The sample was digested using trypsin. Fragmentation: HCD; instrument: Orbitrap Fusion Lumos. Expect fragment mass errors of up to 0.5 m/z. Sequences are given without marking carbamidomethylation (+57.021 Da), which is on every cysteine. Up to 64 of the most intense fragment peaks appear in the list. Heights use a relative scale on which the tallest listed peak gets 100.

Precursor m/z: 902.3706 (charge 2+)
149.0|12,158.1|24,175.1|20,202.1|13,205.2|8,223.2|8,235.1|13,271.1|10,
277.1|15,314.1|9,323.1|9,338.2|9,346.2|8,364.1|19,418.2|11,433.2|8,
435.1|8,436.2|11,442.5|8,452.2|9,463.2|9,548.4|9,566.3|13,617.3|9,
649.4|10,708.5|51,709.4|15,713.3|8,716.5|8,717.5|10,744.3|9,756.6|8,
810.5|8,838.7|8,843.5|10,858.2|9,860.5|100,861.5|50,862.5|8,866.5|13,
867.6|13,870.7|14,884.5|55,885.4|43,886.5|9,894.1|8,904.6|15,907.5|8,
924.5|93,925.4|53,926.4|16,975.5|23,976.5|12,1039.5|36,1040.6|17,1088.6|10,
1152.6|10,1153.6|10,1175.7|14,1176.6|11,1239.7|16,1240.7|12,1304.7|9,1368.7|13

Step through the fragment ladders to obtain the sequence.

The precursor sits at m/z 902.3706 with charge 2+, so the neutral mass is 1802.727 Da.

The y-ion series, read from the C-terminus, with a start of 19.018 (water plus a proton):
y1 175.1: +156.1 = R
y2 338.2: +163.1 = Y
y3 452.2: +114.0 = N
y4 566.3: +114.1 = N
y5 713.3: +147.0 = possibly F, or M(+15.99)
y7 924.5: +211.2 = possibly N + P
y8 1039.5: +115.0 = D
y9 1152.6: +113.1 = L/I
y10 1239.7: +87.1 = S
y11 1368.7: +129.0 = E
Subtracting the last y ion from MH+: 435.0 = an unassigned stretch

From a start of one proton (1.007), the b ions read from the N-terminal end:
b2 202.1: +201.1 = possibly N + S
b4 436.2: +234.1 = possibly A + Y, or F + S, or H + P, or M(+15.99) + S

Combined: <gap 201.1><gap 234.1>ESLD<gap 211.2><gap 147.0>NNYR. These steps give only the mass of each gap. L stands for leucine or isoleucine, which have the same mass.

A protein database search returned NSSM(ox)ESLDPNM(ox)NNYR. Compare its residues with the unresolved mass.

201.1: NS, 201.075 by calculation
234.1: SM(ox), 234.067 by calculation
211.2: PN, 211.096 by calculation
147.0: M(ox), 147.035 by calculation
Total: 1802.720 Da calculated, 1802.727 Da from the precursor.

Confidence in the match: high
Annotation:
y1	175.1
y2	338.2
y3	452.2
y4	566.3
y5	713.3
y7	924.5
y8	1039.5
y9	1152.6
y10	1239.7
y11	1368.7
b2	202.1
b4	436.2
y1-NH3	158.1
y4-H2O	548.4
y6-NH3	810.5
y7-NH3	907.5
b3-H2O	271.1
b4-H2O	418.2
precursor-NH3 2+	894.1
y7 isotope	925.4
y8 isotope	1040.6
y10 isotope	1240.7